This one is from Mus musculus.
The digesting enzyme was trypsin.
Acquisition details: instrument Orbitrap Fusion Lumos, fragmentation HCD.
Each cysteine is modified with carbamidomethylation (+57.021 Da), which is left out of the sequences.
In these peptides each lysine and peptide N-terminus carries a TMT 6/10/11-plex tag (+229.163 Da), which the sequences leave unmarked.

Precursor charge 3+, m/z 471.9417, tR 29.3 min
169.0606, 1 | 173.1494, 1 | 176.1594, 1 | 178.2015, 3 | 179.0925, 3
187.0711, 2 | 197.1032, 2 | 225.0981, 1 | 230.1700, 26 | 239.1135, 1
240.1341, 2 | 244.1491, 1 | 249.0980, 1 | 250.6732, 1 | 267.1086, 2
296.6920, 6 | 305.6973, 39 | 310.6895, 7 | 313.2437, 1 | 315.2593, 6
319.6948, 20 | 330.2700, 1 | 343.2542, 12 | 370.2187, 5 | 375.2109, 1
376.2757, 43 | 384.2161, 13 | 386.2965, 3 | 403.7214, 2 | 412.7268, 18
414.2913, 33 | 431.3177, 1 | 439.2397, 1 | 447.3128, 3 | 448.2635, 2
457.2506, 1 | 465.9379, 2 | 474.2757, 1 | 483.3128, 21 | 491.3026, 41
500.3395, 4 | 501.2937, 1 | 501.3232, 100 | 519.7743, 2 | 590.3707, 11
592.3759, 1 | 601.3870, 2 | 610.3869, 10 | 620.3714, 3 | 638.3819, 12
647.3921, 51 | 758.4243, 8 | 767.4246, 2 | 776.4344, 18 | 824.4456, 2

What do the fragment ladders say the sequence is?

The precursor, m/z 471.9417 with charge state 3+, has neutral mass 1412.803 Da.

Start at 19.018 (water plus a proton) and follow the y series from the C-terminus:
y1 376.2757: +357.2579 = K(+229.16)
y2 491.3026: +115.0269 = D
y3 590.3707: +99.0681 = V
y4 647.3921: +57.0214 = G
y5 776.4344: +129.0423 = E
From the last y ion to the whole peptide (MH+): 637.38 = an unassigned stretch

b ladder from the N-terminus, baseline proton = 1.007:
b1 343.2542: +342.2469 = L/I with the terminal +229.16
b2 414.2913: +71.0371 = A
b3 501.3232: +87.0319 = S
b4 638.3819: +137.0587 = H
b5 767.4246: +129.0427 = E
b6 824.4456: +57.0210 = G
From the final b ion to the full peptide (MH+, water subtracted): 571.35 = an unassigned stretch

For the matched peptide, IASHEGVDK, the calculated mass is 1412.803 Da. Caveat: nothing in these steps tells L from I.

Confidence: near certain, 99%
Fragment assignments: EG-H2O internal = 169.0606, EG internal = 187.0711, SH-CO internal = 197.1032, SH internal = 225.0981, intact tag = 230.1700, HE-CO internal = 239.1135, HE-H2O internal = 249.0980, HE internal = 267.1086, b4-H2O^2 = 310.6895, a1 = 315.2593, b4^2 = 319.6948, b1 = 343.2542, b5-H2O^2 = 375.2109, y1 = 376.2757, b5^2 = 384.2161, a2 = 386.2965, b6-H2O^2 = 403.7214, b6^2 = 412.7268, b2 = 414.2913, y6^2 = 457.2506, precursor-H2O^3 = 465.9379, y2-NH3 = 474.2757, b3-H2O = 483.3128, y2 = 491.3026, b3 = 501.3232, b8^2 = 519.7743, y3 = 590.3707, a4 = 610.3869, b4-H2O = 620.3714, b4 = 638.3819, y4 = 647.3921, y5-H2O = 758.4243, b5 = 767.4246, y5 = 776.4344, b6 = 824.4456